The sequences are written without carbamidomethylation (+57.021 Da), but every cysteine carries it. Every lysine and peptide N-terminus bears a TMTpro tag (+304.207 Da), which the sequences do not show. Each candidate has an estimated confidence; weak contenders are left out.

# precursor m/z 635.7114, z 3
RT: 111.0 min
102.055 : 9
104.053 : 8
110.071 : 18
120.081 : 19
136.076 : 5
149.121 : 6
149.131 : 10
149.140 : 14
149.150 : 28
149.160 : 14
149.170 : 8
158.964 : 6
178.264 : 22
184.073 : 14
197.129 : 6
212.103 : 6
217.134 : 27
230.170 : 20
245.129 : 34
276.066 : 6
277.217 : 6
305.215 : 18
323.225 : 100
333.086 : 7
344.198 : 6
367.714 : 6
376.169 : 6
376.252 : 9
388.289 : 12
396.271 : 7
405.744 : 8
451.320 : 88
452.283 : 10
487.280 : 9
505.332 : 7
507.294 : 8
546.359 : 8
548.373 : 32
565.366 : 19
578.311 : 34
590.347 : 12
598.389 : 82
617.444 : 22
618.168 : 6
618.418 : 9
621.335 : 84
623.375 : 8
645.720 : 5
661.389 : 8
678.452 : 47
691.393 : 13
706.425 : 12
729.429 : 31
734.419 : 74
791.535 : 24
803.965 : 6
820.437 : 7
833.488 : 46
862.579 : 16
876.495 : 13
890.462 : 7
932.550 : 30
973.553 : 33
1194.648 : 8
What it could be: {"AMNIVVPFMFK": "fairly high, 90%"}
Mods: only the fixed ones | Molecular formula: C78[13C]14H147N15[15N]4O19S2 | Error: +11.0 ppm | Explained intensity: 51% | Cleavages seen: 10 of 10 | Source protein: Iron-sulfur clusters transporter ABCB7, mitochondrial (Abcb7, Q61102) | Taxon: Mus musculus | Measured neutral mass: 1904.112 Da | Stretches of unproven order: none
Peak assignments:
104.053  immonium M
120.081  immonium F
197.129  internal-VP
217.134  internal-PF-CO
245.129  internal-PF
305.215  whole tag
344.198  internal-VPF
376.169  internal-PFM
376.252  b1
451.320  y1
487.280  y5(2+)
507.294  b2
598.389  y2
621.335  b3
691.393  y9-NH3(2+)
706.425  a4
729.429  y3
734.419  b4
833.488  b5
876.495  y4
932.550  b6
973.553  y5

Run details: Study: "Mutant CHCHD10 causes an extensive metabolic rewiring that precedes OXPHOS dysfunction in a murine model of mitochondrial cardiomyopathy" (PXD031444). The sample under study is from Mus musculus. Sample conditions: material: heart. Protein digestion was performed with trypsin. Instrument: Orbitrap Fusion Lumos (fragmentation by HCD).